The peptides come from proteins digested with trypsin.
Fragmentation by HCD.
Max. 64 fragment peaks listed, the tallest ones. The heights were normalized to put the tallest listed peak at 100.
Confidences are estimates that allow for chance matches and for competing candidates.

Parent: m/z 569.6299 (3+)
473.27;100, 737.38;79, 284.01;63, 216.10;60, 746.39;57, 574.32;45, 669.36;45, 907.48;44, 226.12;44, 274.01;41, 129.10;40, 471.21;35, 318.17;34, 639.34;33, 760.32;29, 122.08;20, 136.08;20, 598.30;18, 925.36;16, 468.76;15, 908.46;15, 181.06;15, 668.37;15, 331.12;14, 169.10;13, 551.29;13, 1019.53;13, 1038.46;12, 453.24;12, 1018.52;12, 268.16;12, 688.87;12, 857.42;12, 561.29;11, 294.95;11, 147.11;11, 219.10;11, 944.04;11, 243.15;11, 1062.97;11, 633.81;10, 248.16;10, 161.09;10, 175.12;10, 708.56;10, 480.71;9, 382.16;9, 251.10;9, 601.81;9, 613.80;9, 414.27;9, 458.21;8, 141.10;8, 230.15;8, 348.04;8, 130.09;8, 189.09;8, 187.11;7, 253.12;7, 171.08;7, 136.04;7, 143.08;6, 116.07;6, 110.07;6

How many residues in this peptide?
It has 15 residues.

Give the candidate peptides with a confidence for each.
SQDVNKQGLYTPQTK
ID confidence: almost certain, 99%

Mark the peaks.
147.11 y1; 248.16 y2; 473.27 y4; 574.32 y5; 737.38 y6; 907.48 y8; 639.34 y11^2; 688.87 y12^2; 746.39 y13^2; 216.10 b2; 331.12 b3; 857.42 b8; 129.10 y1-H2O; 130.09 y1-NH3; 230.15 y2-H2O; 116.07 y2-NH3^2; 1018.52 y9-NH3; 226.12 internal PQ; 243.15 internal NK; 136.08 immonium Y; 1019.53 y9-NH3 M+1

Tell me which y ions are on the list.
y1, y2, y4, y5, y6, y8, y11, y12 and y13.